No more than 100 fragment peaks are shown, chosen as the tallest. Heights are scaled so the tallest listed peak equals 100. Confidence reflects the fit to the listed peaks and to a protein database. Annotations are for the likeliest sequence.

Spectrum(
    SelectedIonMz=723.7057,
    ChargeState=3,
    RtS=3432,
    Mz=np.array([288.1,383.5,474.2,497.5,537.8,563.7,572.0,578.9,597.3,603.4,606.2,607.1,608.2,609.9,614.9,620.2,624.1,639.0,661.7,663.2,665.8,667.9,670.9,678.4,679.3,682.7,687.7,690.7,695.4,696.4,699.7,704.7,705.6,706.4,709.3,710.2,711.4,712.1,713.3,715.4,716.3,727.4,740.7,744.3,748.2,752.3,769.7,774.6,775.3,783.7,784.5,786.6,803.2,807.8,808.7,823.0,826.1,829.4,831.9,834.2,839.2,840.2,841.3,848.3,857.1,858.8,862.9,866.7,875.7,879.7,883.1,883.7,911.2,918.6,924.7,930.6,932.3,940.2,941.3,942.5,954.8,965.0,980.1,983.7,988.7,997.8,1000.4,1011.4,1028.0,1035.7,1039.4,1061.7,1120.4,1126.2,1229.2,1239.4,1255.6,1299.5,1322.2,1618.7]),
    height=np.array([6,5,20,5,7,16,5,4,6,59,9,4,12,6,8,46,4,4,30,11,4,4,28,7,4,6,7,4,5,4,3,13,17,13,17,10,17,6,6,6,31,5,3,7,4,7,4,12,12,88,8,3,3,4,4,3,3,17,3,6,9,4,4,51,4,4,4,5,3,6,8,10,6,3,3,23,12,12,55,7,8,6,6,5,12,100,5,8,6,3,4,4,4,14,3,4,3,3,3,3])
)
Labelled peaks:
997.8,b17²⁺
783.7,b14²⁺
603.4,y4
941.3,b16²⁺
848.3,b15²⁺
620.2,b11²⁺
716.3,y5
661.7,b12-H2O²⁺
670.9,b12²⁺
930.6,y7
474.2,y3
829.4,y6
563.7,b10²⁺
1126.2,b10
704.7,y12-H2O²⁺ or y12-NH3²⁺
932.3,b16-H2O²⁺
775.3,b14-NH3²⁺ or b14-H2O²⁺
940.2,b8
839.2,b15-H2O²⁺
1011.4,b9
744.3,b6
288.1,y2
597.3,b5
841.3,b7
1239.4,b11
Interpretation: DHTNEFPVADITILEWLR (near certain)
Elemental formula: C99H149N25O30; Theoretical neutral mass: 2168.0902 Da; Bond coverage: 13 of 17; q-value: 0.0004

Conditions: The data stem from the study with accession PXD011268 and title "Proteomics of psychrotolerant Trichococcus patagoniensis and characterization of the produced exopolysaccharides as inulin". The sample was taken from Trichococcus patagoniensis. Cells lysed by French press; 40 µg protein run briefly on SDS gel, Coomassie stained, reduced and carbamidomethylated, cut into 4 slices, in-gel trypsin digestion; nanoLC–LTQ-Orbitrap XL MS/MS. Sample details: strain: DSM 18806T; material: cells; treatment: growth at 30 °C; extract: French press lysate, in-gel tryptic digest; fraction: gel slice b. Proteins were proteolysed with trypsin. How were the ions fragmented? By CID. Low-resolution MS/MS; allow 0.5 m/z on fragment masses.